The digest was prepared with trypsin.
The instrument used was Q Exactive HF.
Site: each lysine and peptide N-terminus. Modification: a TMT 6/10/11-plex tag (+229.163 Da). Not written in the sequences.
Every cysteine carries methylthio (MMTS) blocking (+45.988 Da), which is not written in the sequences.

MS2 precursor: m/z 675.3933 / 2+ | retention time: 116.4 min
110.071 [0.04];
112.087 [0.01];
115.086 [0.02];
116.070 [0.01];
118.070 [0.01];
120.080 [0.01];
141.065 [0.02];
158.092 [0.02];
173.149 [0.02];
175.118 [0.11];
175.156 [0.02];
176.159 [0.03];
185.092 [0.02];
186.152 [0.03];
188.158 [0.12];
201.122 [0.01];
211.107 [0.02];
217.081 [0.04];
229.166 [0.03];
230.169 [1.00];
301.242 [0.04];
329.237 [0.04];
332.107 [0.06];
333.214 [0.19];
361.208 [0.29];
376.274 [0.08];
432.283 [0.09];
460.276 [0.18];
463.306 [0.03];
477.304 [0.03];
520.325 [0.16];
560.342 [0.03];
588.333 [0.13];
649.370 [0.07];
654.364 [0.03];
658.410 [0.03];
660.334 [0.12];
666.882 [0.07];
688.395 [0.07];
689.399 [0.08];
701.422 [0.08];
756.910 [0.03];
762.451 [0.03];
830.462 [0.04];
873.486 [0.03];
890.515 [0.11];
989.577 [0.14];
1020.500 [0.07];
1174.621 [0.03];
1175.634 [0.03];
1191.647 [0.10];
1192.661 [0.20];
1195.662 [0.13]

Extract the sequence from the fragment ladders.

Precursor at m/z 675.3933 and 2+, hence neutral mass 1348.772 Da.

y series, read from the C-terminus, beginning at water plus a proton (19.018):
y1 376.274: +357.256 = K(+229.16)
y2 463.306: +87.032 = S
y3 520.325: +57.019 = G
y4 649.370: +129.045 = E
y5 762.451: +113.081 = L/I
y6 890.515: +128.064 = Q
y7 989.577: +99.062 = V
Step from the last y ion to MH+: 360.20 = M with the terminal +229.16

b series, read from the N-terminus, starting from a proton (1.007):
b1 361.208: +360.201 = M with the terminal +229.16
b2 460.276: +99.068 = V
b3 588.333: +128.057 = Q
b4 701.422: +113.089 = L/I
b5 830.462: +129.040 = E
Difference between MH+ less water and the last b ion: 501.31 = an unresolved gap

Peptide: MVQLEGSK | calculated mass: 1348.779 Da. Note that the steps do not separate L from I.

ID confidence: 99%
Assignments: {"cleaved tag": 230.169, "a1": 333.214, "b1": 361.208, "y1": 376.274, "a2": 432.283, "b2": 460.276, "y2": 463.306, "y3": 520.325, "a3": 560.342, "b3": 588.333, "y4": 649.370, "precursor-NH3++": 666.882, "b4": 701.422, "y5": 762.451, "b5": 830.462, "y6-NH3": 873.486, "y6": 890.515, "y7": 989.577}